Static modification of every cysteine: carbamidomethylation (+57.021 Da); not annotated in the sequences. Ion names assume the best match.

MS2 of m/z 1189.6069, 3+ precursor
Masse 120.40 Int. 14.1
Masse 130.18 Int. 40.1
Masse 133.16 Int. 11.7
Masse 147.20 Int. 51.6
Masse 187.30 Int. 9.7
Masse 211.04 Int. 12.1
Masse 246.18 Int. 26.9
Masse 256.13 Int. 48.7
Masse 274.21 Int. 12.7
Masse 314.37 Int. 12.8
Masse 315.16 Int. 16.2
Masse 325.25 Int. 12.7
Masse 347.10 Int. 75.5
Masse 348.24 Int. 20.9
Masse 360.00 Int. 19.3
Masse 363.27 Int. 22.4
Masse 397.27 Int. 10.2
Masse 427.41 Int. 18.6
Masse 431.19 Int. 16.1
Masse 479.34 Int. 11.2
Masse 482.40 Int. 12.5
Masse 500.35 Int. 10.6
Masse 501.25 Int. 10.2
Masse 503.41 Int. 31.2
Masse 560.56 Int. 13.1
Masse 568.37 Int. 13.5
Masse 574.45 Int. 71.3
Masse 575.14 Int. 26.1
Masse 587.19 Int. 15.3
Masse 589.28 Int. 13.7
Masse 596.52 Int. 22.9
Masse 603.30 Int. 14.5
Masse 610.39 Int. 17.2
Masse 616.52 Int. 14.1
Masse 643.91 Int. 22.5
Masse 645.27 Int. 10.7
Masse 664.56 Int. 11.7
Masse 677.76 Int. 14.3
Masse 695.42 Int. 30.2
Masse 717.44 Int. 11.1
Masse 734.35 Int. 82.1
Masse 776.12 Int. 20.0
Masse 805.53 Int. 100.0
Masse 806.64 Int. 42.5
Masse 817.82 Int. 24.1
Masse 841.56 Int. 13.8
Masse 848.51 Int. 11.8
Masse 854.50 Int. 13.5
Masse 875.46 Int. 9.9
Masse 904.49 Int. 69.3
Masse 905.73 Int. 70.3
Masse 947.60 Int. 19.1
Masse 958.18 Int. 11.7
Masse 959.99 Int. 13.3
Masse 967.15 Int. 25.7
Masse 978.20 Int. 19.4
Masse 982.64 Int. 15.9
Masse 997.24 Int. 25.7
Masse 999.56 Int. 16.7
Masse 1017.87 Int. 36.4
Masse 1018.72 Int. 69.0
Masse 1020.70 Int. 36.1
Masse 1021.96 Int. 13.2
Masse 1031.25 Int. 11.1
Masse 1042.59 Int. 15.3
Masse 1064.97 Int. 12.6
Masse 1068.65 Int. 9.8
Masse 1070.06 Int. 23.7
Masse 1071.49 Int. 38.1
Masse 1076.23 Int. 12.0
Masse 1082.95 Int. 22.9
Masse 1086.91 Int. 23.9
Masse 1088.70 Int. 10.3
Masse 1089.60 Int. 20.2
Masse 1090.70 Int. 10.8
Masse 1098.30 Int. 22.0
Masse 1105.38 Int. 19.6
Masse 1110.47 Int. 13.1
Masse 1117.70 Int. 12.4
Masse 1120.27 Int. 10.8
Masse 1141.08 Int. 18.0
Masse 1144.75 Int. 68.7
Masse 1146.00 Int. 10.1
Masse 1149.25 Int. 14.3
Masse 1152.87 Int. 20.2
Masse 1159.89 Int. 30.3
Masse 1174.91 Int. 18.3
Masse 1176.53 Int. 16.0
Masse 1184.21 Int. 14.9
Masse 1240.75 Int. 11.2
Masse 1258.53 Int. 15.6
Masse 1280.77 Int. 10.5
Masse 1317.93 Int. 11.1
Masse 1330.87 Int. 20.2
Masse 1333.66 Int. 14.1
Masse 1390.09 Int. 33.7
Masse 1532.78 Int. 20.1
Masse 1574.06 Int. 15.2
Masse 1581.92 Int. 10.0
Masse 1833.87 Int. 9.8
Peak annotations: 147.20 (y1); 246.18 (y2); 347.10 (y3); 503.41 (y5); 574.45 (y6); 734.35 (y7); 805.53 (y8); 904.49 (y9); 1017.87 (y10); 1088.70 (y11); 1330.87 (y13); 1833.87 (y18); 1333.66 (y27 2+); 256.13 (b3); 596.52 (b7); 1574.06 (b18); 997.24 (b22 2+); 1532.78 (b32 2+); 717.44 (y7-NH3); 999.56 (y10-H2O); 806.64 (y8 iso1)
ID: ALAVAGLHPATGGSGAELCSGDMLLEALVACAGVTVK
P(correct): 0.90
PTMs: only the fixed ones
Chemical formula: C152H256N42O50S3
Theoretical neutral mass: 3565.7943 Da
Mass error: +1.3 ppm
Explained intensity: 35%
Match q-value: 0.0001
Neutral mass: 3565.799 Da
Order taken from the database: A1-A3, V4-L7, H8-A10, T11-L18, S20-D22, M23-L24, L25-E26, G33-V34

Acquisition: The sample originates from Methylorubrum extorquens PA1. Experimental condition: strain: PA1; material: bacterial cells; setting: in planta (Arabidopsis thaliana phyllosphere). The enzyme used for digestion was trypsin. Instrument used: Orbitrap Fusion. Fragmentation used: HCD. Fragment tolerance: 0.5 m/z.